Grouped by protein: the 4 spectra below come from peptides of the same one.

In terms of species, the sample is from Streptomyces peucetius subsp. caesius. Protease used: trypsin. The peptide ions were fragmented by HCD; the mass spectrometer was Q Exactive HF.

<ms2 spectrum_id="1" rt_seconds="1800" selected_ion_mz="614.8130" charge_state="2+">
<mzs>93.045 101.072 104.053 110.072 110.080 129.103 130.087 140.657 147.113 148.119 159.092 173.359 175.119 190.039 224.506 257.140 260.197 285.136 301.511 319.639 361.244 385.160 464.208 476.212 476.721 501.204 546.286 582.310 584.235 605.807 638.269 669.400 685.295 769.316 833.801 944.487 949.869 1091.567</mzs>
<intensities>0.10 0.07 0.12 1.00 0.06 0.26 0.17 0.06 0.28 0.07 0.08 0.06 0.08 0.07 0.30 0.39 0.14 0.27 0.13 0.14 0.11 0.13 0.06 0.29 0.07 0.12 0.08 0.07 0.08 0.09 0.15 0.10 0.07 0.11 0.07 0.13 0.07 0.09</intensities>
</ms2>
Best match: HFTDHMVTIK [0.99]
Fragment assignments: immonium H at 110.07, a2 at 257.14, b8-H2O²⁺ at 476.21, y1 at 147.11, b2 at 285.14, y1-H2O at 129.10, y1-NH3 at 130.09, b5 at 638.27, b5²⁺ at 319.64, y2 at 260.20, y8 at 944.49, b6²⁺ at 385.16, immonium M at 104.05, b4 at 501.20, b6 at 769.32, y3 at 361.24, y9 at 1091.57, prec-H2O²⁺ at 605.81, y9²⁺ at 546.29, y1 M+1 at 148.12

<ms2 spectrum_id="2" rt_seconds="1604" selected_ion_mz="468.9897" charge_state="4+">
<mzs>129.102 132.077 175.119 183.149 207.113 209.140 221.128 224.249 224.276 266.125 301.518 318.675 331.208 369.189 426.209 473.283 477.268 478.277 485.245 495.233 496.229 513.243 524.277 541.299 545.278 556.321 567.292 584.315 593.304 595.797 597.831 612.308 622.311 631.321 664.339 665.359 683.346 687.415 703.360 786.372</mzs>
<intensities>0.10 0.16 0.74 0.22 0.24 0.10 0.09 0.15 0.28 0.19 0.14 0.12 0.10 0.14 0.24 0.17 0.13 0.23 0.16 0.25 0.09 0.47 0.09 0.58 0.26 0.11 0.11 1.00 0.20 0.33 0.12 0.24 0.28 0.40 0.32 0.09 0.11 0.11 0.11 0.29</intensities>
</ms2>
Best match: RPDGSVATFRPEANAER [0.99]
Fragment assignments: a6 at 584.32, y1 at 175.12, b5 at 513.24, y11²⁺ at 631.32, y10²⁺ at 595.80, y7 at 786.37, y11-H2O²⁺ at 622.31, y9²⁺ at 545.28, b5-H2O at 495.23, b6 at 612.31, b4 at 426.21, a5 at 485.25, b3 at 369.19, b7 at 683.35

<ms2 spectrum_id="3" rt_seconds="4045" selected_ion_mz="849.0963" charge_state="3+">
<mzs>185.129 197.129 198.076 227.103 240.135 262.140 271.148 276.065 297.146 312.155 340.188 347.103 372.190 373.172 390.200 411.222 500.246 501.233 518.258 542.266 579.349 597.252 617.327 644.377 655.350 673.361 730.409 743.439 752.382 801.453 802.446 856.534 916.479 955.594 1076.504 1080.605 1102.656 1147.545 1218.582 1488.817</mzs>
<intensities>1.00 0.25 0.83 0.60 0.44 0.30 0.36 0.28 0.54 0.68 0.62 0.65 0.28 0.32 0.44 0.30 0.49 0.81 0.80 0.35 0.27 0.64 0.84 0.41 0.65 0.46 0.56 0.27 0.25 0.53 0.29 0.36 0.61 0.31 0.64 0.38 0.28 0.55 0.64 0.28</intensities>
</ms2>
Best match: LAMPELPVDTFIAAC[+57.0215]DALVQQDK [0.99]
Fragment assignments: b2 at 185.13, y5 at 617.33, y4-NH3 at 501.23, y4 at 518.26, PVD internal at 312.16, AC[+57.0215]D internal at 347.10, b6 at 655.35, y9 at 1076.50, y11 at 1218.58, PEL internal at 340.19, y8 at 916.48, PE internal at 227.10, y6 at 730.41, y10 at 1147.55, y7 at 801.45, y4-H2O at 500.25, PVDTFI internal at 673.36, y3 at 390.20, b5 at 542.27, y3-NH3 at 373.17, y2 at 262.14, y3-H2O at 372.19, C[+57.0215]D internal at 276.07, PV internal at 197.13

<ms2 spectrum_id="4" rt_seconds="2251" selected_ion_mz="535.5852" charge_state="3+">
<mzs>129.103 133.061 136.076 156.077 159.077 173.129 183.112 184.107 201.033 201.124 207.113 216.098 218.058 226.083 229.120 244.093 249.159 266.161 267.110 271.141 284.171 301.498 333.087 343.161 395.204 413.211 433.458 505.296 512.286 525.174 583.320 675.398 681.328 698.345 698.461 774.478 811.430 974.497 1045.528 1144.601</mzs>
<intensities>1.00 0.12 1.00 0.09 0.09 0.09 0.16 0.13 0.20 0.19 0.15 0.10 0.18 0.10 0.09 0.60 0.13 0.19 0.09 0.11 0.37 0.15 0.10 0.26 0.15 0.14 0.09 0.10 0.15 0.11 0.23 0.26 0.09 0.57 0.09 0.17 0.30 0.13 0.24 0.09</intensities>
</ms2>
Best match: GC[+57.0215]DQVAYLDAVEHK [0.99]
Fragment assignments: y1-H2O at 129.10, immonium Y at 136.08, DQ internal at 244.09, y6 at 698.35, y2 at 284.17, y7 at 811.43, DQV internal at 343.16, y9 at 1045.53, y5 at 583.32, y2-H2O at 266.16, LD-CO internal at 201.12, b2 at 218.06, y3²⁺ at 207.11, y3-H2O at 395.20, y4 at 512.29, y3 at 413.21, y8 at 974.50, DQ-CO internal at 216.10, b3 at 333.09, y10 at 1144.60, LD internal at 229.12, EH internal at 267.11, y6-NH3 at 681.33

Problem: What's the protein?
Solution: branched-chain-amino-acid transaminase (OGH68_26125, A0ABY6IF85).

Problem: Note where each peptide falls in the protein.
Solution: HFTDHMVTIK (32-41), RPDGSVATFRPEANAER (83-99), LAMPELPVDTFIAACDALVQQDK (107-129), GCDQVAYLDAVEHK (221-234).

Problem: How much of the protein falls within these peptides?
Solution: That is 64 of 368 residues, so 17%.